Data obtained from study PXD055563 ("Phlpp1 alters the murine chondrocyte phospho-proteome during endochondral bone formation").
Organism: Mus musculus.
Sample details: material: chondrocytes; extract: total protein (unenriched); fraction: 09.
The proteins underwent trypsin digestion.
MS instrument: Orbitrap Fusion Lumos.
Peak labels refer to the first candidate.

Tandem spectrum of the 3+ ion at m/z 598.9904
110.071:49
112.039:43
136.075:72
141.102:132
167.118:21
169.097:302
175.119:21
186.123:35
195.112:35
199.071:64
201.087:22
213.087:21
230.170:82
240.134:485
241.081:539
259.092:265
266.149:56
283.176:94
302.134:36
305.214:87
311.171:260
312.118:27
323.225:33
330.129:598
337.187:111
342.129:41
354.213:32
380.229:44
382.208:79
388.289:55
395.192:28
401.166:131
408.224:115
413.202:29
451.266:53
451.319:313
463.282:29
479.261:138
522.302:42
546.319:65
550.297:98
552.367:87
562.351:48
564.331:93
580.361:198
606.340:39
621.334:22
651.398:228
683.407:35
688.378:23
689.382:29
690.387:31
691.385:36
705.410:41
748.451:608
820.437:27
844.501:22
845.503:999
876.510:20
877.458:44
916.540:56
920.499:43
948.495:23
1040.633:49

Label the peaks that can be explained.
  451.319 y1 +K(tmtpro)
  580.361 y2 +E
  651.398 y3 +A
  748.451 y4 +P
  845.503 y5 +P
  916.540 y6 +A
  259.092 b2 +(ac)-SE
  330.129 b3 +A
  401.166 b4 +A
  562.351 y2-18
  689.382 y12-17^2
  241.081 b2-18
  312.118 b3-18
  302.134 a3
  141.102 internal AP-28
  167.118 internal PP-28
  169.097 internal AP
  195.112 internal PP
  201.087 internal EA
  240.134 internal AAP
  266.149 internal APP
  311.171 internal AAPA
  337.187 internal PAAP
  395.192 internal PPAE
  408.224 internal PAAPA
  479.261 internal PAAPAA
  305.214 cleaved tag

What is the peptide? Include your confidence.
(ac)-SEAAPAAPAAAPPAEK(tmtpro)
Reliability: confident

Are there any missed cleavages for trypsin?
No site was missed.

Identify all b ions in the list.
b2, b3 and b4.